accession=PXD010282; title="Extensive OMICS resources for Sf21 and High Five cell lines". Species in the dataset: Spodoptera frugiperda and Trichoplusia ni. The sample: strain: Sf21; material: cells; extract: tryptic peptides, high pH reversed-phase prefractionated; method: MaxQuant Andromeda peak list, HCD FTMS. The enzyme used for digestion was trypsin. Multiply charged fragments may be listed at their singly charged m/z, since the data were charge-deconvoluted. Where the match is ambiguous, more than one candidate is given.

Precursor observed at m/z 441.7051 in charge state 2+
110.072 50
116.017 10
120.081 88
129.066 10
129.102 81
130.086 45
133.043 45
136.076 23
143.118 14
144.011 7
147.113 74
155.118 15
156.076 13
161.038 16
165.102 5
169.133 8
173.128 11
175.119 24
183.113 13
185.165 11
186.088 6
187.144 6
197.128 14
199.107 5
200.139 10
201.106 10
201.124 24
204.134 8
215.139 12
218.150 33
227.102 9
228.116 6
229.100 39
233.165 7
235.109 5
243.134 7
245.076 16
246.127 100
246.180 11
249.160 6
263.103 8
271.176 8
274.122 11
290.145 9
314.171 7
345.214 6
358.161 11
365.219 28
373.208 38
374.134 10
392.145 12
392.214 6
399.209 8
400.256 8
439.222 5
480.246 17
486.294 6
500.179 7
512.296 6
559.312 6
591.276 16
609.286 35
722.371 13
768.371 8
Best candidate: C[Carbamidomethyl]LEDFAK
Estimated confidence: 99%
Runners-up: nothing close
PTMs: carbamidomethylation on C1 | Chemical formula: C38H59N9O13S | Monoisotopic mass: 881.3953 Da | Precursor error: +0.4 ppm | Bonds covered: 6 of 6 | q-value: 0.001 | From protein: Mitochondrial import receptor subunit TOM70 (SFRICE005413.2, A0A2H1VZ49) | Location: 326-332 | Observed mass: 881.396 Da | Residues whose order the peaks leave open: none
Peak annotations: 246.127 [a2], 120.081 [imm F], 129.102 [y1-H2O], 147.113 [y1], 133.043 [a1], 130.086 [y1-NH3], 609.286 [y5], 218.150 [y2], 365.219 [y3], 201.124 [y2-NH3], 480.246 [y4], 245.076 [int(ED)], 591.276 [y5-H2O], 722.371 [y6], 392.145 [int(EDF)], 215.139 [int(LE-CO)], 274.122 [b2], 358.161 [int(LED)], 374.134 [int(EDF-H2O)], 200.139 [y2-H2O], 263.103 [int(DF)], 243.134 [int(LE)], 500.179 [b4-H2O], 235.109 [int(DF-CO)]